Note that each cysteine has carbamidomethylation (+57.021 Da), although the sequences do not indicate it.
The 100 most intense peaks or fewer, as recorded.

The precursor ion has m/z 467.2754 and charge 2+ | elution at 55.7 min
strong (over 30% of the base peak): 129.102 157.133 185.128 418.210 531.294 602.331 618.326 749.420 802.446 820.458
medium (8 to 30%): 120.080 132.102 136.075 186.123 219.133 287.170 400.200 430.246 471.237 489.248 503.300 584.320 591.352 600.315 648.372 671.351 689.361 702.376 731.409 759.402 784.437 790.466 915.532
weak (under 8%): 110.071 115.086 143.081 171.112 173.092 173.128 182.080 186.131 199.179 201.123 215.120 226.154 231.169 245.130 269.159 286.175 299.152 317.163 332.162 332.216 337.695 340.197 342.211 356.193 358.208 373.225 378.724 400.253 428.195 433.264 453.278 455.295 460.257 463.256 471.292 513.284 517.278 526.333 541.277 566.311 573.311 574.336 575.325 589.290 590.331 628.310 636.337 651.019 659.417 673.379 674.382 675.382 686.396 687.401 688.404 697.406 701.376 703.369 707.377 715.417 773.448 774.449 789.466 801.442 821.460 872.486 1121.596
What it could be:
1. IATGKMLSL: 99%
PTMs: none; Chemical formula: C41H76N10O12S; Calculated mass: 932.5365 Da; Error: -0.3 ppm; Intensity explained: 62%; Source protein: Pro-cathepsin H (CTSH, P09668); Neutral mass: 932.536 Da
Fragment annotation: y1 (132.102) | a2 (157.133) | internal AT (173.092) | b2 (185.128) | internal GK (186.123) | b2 isotope (186.131) | y2-18 (201.123) | y2 (219.133) | internal ML (245.130) | b3 (286.175) | y5-18^2+ (287.170) | internal GKM (317.163) | internal MLS (332.162) | y3 (332.216) | b7^2+ (358.208) | internal KML (373.225) | internal TGKM (418.210) | internal GKML (430.246) | b5-18 (453.278) | internal KMLS (460.257) | y4 (463.256) | b5 (471.292) | a6 (574.336) | b6-18 (584.320) | y5 (591.352) | b6 (602.331) | y6 (648.372) | b7-18 (697.406) | b7 (715.417) | y7-18 (731.409) | y7 (749.420) | a8 (774.449) | b8-18 (784.437) | b8 (802.446) | y8 (820.458) | y8 isotope (821.460)

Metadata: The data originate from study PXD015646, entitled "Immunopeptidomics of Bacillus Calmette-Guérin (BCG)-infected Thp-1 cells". Sample conditions: organism: Homo sapiens infected with Mycobacterium bovis BCG; strain: THP-1; material: macrophage-like cells (PMA-differentiated); treatment: infection with BCG-GFP; extract: HLA class I-bound peptides (W6/32 immunoprecipitation); fraction: pooled even HPLC fractions. Digestion enzyme: none used. MS instrument: Orbitrap Fusion Lumos.